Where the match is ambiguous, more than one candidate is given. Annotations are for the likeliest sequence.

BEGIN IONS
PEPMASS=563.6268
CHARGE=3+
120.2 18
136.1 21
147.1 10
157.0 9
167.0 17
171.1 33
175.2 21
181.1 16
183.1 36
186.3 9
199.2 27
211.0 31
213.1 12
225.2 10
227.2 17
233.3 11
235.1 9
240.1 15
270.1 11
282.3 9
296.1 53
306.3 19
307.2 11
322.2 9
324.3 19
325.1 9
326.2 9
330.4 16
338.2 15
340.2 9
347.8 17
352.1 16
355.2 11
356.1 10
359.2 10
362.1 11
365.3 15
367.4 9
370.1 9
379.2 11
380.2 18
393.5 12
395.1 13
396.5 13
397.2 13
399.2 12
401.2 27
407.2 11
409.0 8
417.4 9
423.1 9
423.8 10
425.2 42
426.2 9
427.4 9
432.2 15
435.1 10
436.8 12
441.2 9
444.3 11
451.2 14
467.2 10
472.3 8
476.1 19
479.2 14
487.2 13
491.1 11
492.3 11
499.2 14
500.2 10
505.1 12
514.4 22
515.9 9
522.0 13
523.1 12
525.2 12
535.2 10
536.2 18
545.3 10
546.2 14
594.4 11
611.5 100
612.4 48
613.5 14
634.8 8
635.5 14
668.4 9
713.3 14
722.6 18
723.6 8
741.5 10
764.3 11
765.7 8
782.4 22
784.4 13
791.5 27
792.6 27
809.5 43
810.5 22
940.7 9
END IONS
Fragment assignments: 175.2 y1+, 401.2 y3+, 514.4 y4+, 611.5 y5+, 809.5 y7+, 594.4 y5-NH3+, 296.1 b3-H3PO4+, 425.2 b4-H3PO4+, 505.1 b4-H2O+, 782.4 b7-H3PO4+, 426.2 b4-H3PO4+ iso1, 612.4 y5+ iso1, 810.5 y7+ iso1
Matches: {"S[Phospho]PEEPLFPTPLLLR": "99%"}
Modified residues: phosphorylation on S1; Molecular formula: C76H122N17O24P; Calculated monoisotopic mass: 1687.8586 Da; Explained intensity: 27%; Bonds covered: 5 of 13; Protein match: [F-actin]-monooxygenase MICAL3 (Mical3, Q8CJ19); Species: Mus musculus; Precursor neutral mass: 1687.859 Da; Order taken from the database: S1-F7, P8-T9

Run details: This one is from Mus musculus. The experiment used Orbitrap Fusion Lumos as its mass spectrometer. Low-resolution MS/MS; allow 0.5 m/z on fragment masses.